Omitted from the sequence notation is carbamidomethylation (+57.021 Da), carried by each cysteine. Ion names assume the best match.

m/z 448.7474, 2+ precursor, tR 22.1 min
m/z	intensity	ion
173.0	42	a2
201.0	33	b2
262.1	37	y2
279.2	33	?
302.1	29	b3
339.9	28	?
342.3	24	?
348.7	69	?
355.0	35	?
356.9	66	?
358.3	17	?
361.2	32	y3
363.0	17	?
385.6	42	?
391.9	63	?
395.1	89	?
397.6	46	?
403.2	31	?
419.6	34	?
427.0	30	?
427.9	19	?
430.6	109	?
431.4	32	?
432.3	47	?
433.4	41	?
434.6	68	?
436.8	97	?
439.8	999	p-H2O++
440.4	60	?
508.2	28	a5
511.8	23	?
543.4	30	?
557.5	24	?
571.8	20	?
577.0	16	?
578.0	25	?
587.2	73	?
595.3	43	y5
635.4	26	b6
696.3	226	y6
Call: SLTYAVSR
Posterior probability: 0.99
Could also be: none in contention
Modifications: none | Elemental formula: C39H65N11O13 | Explained intensity: 53% | Bond coverage: 4 of 7 | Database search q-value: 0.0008 | From protein: Isovaleryl-coA dehydrogenase, putative (Tb11.55.0026, Q387A0) | Species: Trypanosoma brucei | Observed mass: 895.480 Da | Residues whose order the peaks leave open: S1-L2, Y4-A5, S7-R8

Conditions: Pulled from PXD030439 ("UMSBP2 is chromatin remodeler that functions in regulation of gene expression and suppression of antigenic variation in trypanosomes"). The analysed material came from Trypanosoma brucei. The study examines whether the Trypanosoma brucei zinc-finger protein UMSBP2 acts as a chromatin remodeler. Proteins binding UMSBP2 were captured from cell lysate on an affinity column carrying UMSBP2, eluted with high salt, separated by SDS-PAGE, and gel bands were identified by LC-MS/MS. Sample conditions: material: cell lysate; treatment: affinity pull-down with TbUMSBP2 bait; extract: high-salt eluate, SDS-PAGE gel band, tryptic digest. Proteins were cut into peptides with trypsin. Note that the data were acquired on LTQ Orbitrap with CID fragmentation. Fragment masses are of low resolution, good to about 0.5 m/z.